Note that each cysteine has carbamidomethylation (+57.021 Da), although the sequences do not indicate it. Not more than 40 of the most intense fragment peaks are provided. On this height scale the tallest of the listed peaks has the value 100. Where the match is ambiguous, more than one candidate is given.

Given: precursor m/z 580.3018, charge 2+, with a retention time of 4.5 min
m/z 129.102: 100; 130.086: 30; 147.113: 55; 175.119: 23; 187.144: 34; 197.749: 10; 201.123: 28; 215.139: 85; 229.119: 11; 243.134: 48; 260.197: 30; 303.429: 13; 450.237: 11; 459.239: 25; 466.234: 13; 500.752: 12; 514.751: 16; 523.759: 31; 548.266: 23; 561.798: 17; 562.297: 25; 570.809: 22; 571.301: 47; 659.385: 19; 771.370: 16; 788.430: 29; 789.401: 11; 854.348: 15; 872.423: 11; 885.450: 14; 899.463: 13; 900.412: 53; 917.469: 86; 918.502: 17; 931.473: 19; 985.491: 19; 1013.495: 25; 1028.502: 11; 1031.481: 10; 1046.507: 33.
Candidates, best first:
- LEEENRELK | very strong, 99%
Share of listed intensity explained: 70% | Cleavages seen: 7 of 8 | Source protein: Polyamine-modulated factor 1-binding protein 1 (Pmfbp1, A0A2B4SSS4) | Species: Stylophora pistillata
Peak assignments: 129.102 (y1-H2O), 130.086 (y1-NH3), 147.113 (y1), 215.139 (a2), 243.134 (b2), 260.197 (y2), 450.237 (y7-H2O^2+), 459.239 (y7^2+), 514.751 (y8-H2O^2+), 523.759 (y8^2+), 571.301 (precursor-H2O^2+), 659.385 (y5), 771.370 (b6), 788.430 (y6), 899.463 (y7-H2O), 900.412 (b7), 917.469 (y7), 985.491 (a8), 1013.495 (b8), 1028.502 (y8-H2O), 1046.507 (y8)

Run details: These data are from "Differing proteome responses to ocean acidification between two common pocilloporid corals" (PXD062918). The sample derives from Stylophora pistillata. Tissue lysed in 5% SDS buffer with grinding and sonication, reduced (DTT), alkylated (IAA), ethanol-precipitated, digested with trypsin, C18 SPE desalted; label-free LC-MS/MS on Q Exactive HF (P. damicornis) and Orbitrap Fusion Lumos. The sample: material: whole body tissue; treatment: seawater pCO2 ~480 ppm (control); time: 62 days; medium: seawater at 28 C; method: Q Exactive HF, label-free. The protease used was trypsin. Which fragmentation method? HCD.